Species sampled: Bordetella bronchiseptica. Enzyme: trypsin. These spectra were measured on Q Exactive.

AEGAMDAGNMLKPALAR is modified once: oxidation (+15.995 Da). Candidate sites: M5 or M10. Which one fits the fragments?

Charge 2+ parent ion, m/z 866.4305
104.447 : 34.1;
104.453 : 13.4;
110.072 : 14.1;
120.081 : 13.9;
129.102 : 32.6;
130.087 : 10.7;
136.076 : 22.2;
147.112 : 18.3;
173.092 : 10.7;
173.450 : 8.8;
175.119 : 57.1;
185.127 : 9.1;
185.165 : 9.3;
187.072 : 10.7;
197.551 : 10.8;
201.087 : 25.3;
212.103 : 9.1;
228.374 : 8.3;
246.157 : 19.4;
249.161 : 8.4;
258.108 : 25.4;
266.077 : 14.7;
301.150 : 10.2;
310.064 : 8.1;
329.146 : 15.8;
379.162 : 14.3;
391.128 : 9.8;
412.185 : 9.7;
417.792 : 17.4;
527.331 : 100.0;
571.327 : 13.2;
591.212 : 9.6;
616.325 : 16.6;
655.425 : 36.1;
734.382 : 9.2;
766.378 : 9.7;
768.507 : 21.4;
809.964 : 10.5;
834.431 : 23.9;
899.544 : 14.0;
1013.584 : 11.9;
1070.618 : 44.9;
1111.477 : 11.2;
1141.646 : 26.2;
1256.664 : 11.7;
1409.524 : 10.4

AEGAM(ox)DAGNMLKPALAR, with M5 as the site. y_8 at 899.544, y_10 at 1070.618 and y_11 at 1141.646: consistent with M5, not with M10.

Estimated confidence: secure, 99%
Assignments:
175.119  y_1
246.157  y_2
527.331  y_5
655.425  y_6
768.507  y_7
899.544  y_8
1013.584  y_9
1070.618  y_10
1141.646  y_11
571.327  y_11²⁺
1256.664  y_12
766.378  y_15²⁺
201.087  b_2
258.108  b_3
329.146  b_4
591.212  b_6
412.185  b_5-CH4SO
173.092  a_2
301.150  a_4
834.431  prec-CH4SO²⁺
185.127  int(AL)
187.072  int(EG)
391.128  int(GAM(ox)D)